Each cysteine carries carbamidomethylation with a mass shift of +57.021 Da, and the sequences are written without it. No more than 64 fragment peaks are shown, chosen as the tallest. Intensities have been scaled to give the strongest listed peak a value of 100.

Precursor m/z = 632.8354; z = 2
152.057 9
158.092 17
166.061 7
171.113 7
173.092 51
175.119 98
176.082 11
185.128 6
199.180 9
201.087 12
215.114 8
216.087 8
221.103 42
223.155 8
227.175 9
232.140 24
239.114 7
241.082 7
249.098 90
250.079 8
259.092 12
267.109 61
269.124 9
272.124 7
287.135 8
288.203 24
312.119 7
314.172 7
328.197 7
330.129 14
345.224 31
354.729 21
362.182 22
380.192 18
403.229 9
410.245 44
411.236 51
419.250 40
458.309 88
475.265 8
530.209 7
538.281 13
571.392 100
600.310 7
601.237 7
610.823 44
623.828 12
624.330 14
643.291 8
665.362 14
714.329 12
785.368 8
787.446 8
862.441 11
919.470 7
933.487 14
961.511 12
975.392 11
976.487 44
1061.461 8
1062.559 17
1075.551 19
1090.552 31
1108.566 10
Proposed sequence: TAVGDRYVVER
Probability: 99%
Alternatives: none close
Mods: none
Formula: C54H89N17O18
Monoisotopic mass: 1263.6571 Da
Backbone bonds with an ion: 6 of 10
Protein's organism: Ruegeria pomeroyi
Precursor neutral mass: 1263.656 Da
Residues the ladder does not order: T1-A2, V3-D5, Y7-V8
Annotation: y1 = 175.12; y3 = 403.23; y5 = 665.36; y6^2 = 411.24; b2 = 173.09; b6 = 600.31; b8 = 862.44; b9 = 961.51; b10 = 1090.55; y1-NH3 = 158.09; y2-NH3 = 287.14; y7-NH3 = 919.47; y8-NH3 = 976.49; y9-NH3 = 1075.55; y9-NH3^2 = 538.28; a10 = 1062.56; precursor-H2O^2 = 623.83; int. VGD = 272.12; precursor-H2O^2+i = 624.33

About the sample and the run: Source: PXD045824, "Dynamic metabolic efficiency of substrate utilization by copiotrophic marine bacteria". Species listed for the study: Alteromonas macleodii and Ruegeria pomeroyi DSS-3. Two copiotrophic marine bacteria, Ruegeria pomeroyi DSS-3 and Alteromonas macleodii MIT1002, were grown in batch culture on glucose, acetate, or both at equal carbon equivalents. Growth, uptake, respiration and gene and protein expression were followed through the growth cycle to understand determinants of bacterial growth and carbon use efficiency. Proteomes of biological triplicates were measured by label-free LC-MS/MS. Recorded for this sample: strain: DSS-3; material: cells; medium: glucose + acetate. Protein cleavage by trypsin. Measured on Orbitrap Fusion.